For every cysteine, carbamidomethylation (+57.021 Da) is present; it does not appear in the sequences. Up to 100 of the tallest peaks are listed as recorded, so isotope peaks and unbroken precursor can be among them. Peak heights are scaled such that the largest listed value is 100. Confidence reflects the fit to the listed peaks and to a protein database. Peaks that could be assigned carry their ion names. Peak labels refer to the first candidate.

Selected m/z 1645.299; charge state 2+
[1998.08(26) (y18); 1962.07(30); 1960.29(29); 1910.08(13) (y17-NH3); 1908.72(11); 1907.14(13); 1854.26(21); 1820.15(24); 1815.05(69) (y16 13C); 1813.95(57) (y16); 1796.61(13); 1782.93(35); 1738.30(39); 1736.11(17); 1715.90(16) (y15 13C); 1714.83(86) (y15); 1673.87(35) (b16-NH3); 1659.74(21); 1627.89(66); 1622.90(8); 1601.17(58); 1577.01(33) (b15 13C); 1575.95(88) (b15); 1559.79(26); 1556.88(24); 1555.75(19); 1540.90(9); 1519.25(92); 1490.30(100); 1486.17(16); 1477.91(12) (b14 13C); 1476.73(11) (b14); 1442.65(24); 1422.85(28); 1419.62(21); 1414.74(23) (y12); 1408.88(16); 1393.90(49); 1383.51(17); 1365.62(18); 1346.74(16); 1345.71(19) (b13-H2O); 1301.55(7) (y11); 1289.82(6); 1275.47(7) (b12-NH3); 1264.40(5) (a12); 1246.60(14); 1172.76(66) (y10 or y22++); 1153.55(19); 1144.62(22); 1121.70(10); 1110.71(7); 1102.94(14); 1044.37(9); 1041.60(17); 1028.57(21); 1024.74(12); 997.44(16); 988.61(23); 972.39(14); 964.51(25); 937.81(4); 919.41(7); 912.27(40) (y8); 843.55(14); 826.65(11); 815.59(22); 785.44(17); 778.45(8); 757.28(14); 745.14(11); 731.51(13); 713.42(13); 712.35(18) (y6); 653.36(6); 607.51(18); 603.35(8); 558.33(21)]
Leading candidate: VFQIVDEDGSDSAIVDNALEFLSLAMEPEK[Label:13C(6)15N(2)], probability 0.90
Elemental formula: C138[13C]6H225N31[15N]2O52S
Explained intensity: 33%
Observed mass: 3288.583 Da
Order not fixed by the main ion series: V1-S12, A13-I14, D16-A18, E20-L22, S23-L24, A25-K30

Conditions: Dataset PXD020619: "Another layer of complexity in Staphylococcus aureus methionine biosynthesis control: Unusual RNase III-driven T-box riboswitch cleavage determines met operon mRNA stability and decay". In terms of species, the sample is from Staphylococcus aureus subsp. aureus str. Newman. The sample: strain: Newman; material: cells; medium: chemically defined medium without methionine; treatment: methionine addition after methionine deprivation; dose: 10 mM methionine. The sample was digested using trypsin. MS2 resolution: low (0.5 m/z tolerance).